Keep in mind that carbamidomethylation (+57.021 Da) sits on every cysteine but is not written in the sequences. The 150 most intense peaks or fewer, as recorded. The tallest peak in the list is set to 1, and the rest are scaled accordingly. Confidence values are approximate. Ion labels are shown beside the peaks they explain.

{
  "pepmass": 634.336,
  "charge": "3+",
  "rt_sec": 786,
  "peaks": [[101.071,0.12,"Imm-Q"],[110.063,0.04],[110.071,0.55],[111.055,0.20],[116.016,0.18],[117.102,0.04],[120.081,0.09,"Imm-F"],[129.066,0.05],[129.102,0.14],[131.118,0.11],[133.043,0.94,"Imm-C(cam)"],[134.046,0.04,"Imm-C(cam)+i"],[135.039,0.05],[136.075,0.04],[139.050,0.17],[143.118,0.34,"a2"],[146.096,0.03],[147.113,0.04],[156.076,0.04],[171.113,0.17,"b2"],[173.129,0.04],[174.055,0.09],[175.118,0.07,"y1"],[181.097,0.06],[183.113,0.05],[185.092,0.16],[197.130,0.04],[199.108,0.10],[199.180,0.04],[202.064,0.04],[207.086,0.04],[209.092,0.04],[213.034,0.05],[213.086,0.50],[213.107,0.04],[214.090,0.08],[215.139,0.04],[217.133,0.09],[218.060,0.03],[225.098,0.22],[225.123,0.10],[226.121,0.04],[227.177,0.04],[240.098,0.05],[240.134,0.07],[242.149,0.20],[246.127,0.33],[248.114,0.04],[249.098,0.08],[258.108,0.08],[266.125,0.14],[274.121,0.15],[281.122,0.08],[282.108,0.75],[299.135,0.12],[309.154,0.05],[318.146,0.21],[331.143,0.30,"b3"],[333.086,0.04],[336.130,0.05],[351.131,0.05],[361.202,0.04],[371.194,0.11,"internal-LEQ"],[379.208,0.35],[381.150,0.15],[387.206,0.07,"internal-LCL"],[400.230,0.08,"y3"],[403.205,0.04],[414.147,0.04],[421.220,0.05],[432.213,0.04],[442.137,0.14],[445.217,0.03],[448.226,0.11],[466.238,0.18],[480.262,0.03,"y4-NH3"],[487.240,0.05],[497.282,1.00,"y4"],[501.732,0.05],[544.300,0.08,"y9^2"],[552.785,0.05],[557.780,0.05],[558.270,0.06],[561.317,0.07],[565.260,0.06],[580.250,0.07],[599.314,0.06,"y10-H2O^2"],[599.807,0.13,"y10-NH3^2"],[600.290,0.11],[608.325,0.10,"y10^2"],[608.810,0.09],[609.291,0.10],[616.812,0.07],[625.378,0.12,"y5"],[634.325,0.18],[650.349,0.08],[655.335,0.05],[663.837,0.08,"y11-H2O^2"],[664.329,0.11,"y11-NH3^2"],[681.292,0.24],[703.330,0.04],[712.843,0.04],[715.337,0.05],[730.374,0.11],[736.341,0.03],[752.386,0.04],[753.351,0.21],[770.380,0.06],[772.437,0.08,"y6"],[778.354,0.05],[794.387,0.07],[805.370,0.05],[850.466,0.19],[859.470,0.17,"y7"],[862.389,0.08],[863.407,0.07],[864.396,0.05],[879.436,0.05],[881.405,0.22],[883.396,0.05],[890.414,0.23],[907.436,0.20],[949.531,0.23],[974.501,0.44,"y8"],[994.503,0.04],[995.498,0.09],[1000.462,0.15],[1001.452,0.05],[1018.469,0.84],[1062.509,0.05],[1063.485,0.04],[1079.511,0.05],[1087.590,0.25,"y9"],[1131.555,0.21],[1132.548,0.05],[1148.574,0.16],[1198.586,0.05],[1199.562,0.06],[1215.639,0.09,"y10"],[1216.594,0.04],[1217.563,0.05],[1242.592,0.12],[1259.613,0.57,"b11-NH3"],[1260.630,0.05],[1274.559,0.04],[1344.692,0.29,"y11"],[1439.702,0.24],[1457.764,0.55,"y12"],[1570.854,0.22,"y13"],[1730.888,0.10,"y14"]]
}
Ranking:
  GLCLLEQIDSFKPPQR (prob. 99%)
Modified residues: only the fixed ones | Elemental formula: C84H137N23O25S | Intensity explained: 34% | Backbone bonds with an ion: 13 of 15 | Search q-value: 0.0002 | Precursor neutral mass: 1899.986 Da | Stretches of unproven order: G1-L2, P14-Q15

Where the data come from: Recorded for this sample: material: cells. enzyme=trypsin. Tandem mass spectra were obtained on Orbitrap Fusion Lumos.